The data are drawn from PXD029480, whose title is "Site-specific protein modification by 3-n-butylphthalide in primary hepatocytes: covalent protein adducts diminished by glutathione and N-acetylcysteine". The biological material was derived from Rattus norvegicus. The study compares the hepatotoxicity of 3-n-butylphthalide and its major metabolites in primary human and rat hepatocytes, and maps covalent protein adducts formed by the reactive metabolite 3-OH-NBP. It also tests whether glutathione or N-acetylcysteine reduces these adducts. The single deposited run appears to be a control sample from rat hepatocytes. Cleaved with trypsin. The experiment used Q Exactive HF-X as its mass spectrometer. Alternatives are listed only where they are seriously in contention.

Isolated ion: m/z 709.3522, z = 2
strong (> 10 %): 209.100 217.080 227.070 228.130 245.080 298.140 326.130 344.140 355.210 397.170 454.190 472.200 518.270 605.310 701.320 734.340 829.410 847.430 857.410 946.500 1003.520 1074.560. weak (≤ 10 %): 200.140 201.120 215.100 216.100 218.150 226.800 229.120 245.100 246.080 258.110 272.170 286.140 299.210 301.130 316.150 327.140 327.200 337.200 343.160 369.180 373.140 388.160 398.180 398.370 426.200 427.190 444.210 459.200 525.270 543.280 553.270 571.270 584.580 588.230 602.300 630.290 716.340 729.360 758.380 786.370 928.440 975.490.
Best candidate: EDVAGVLESYHAK (prob. 99%)
Error: +0.9 ppm
Bonds covered: 10 of 12
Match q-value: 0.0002
Protein match: 3-hydroxyisobutyryl-CoA hydrolase, mitochondrial (Hibch, Q5XIE6)
Protein positions: 237-249
Taxon: Rattus norvegicus
Neutral mass: 1416.690 Da
Stretches of unproven order: E1-D2, A12-K13
Labelled peaks: y(2)-H2O at 200.14; y(2)-NH3 at 201.12; a(2) at 217.08; y(2) at 218.15; b(2)-H2O at 227.07; b(2) at 245.08; internal DVA at 286.14; internal YH at 301.13; a(3) at 316.15; b(3)-H2O at 326.13; internal VAGV at 327.20; y(3)-H2O at 337.20; internal DVAG at 343.16; b(3) at 344.14; y(3) at 355.21; internal SYH at 388.16; b(4)-H2O at 397.17; a(5) at 444.21; b(5)-H2O at 454.19; internal SYHA at 459.20; b(5) at 472.20; y(4) at 518.27; a(6) at 543.28; b(6)-H2O at 553.27; b(6) at 571.27; y(5) at 605.31; y(6)-H2O at 716.34; y(6) at 734.34; y(7)-H2O at 829.41; y(7) at 847.43; y(8) at 946.50; y(9) at 1003.52; y(10) at 1074.56